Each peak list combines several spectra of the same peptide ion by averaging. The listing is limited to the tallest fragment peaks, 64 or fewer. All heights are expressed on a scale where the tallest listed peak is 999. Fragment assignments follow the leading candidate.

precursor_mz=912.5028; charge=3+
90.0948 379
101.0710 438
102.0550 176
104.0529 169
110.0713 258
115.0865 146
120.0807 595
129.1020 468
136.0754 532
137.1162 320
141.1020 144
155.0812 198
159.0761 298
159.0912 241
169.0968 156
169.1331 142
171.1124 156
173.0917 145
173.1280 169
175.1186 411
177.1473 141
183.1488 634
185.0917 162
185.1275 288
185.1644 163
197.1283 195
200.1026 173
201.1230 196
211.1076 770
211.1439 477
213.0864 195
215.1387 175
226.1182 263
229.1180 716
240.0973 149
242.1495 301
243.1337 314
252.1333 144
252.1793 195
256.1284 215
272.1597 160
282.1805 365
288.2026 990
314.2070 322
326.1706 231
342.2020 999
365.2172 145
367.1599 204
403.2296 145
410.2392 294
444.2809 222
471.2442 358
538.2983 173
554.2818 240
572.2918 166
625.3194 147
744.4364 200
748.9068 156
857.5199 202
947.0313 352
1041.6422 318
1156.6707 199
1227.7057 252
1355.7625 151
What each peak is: 101.0710 [imm Q] | 102.0550 [a1] | 175.1186 [y1] | 201.1230 [a2] | 211.1076 [b2-H2O] | 229.1180 [b2] | 272.1597 [internal ATV] | 282.1805 [internal PLA] | 288.2026 [y2] | 314.2070 [a3] | 342.2020 [b3] | 403.2296 [y3] | 410.2392 [internal PLAQ] | 471.2442 [b4] | 538.2983 [internal PLAQQ] | 554.2818 [b5-H2O] | 572.2918 [b5] | 625.3194 [b6-H2O] | 744.4364 [y6] | 857.5199 [y7] | 947.0313 [y17^2] | 1041.6422 [y9] | 1156.6707 [y10] | 1227.7057 [y11] | 1355.7625 [y12]
Proposed sequence: [Acetyl]-SVIETATVPLAQQQADALLNVKDLR (confident)
Chemical formula: C119H203N33O40
Matched intensity: 48%
Bonds covered: 14 of 24
Protein: Oligopeptide transport ATP-binding protein OppD (oppD, P76027)
Protein positions: 2-26

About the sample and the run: Species of origin: Escherichia coli. The technique used to fragment the peptides was HCD.